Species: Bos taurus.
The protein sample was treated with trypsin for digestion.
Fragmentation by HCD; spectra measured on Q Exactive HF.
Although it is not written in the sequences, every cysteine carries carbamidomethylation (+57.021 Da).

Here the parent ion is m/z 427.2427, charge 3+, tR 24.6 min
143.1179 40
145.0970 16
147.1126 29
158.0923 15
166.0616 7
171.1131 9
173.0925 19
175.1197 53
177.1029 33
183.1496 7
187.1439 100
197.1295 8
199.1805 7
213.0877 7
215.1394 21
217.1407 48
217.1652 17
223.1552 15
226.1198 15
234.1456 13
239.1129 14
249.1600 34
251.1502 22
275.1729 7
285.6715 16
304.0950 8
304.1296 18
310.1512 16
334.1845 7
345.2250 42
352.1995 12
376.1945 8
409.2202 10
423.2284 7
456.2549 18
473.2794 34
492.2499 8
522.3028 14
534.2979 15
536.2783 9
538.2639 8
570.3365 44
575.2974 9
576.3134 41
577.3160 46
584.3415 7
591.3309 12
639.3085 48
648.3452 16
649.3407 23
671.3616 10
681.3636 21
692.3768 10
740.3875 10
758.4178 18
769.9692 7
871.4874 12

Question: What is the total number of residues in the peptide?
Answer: Peptide length = 12 residues.

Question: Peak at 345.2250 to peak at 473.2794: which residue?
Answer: Gap of 128.0544 observed, consistent with residue mass 128.0586 for glutamine (Q).

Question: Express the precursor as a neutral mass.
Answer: Neutral mass = 3 × (m/z − 1.00728) = 1278.706 Da.

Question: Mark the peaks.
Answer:
175.1197	y1 +R
345.2250	y3 +GL
473.2794	y4 +Q
570.3365	y5 +P
285.6715	y5++
758.4178	y7 +ST
171.1131	b2 +VA
409.2202	b4 +TH
522.3028	b5 +L
158.0923	y1-NH3
456.2549	y4-NH3
591.3309	b6-H2O
692.3768	b7-H2O
143.1179	a2
310.1512	int(ATH)
352.1995	int(THL)

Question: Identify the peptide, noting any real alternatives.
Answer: VATHLSTPQGLR
Posterior probability: 0.99
Next best: none

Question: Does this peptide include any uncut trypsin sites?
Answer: No, none.

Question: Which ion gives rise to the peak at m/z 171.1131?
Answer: The peak at m/z 171.1131 is the ion b2, which here means the first 2 residues (VA), charge 1+.

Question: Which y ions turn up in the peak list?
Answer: y1, y3, y4, y5 and y7.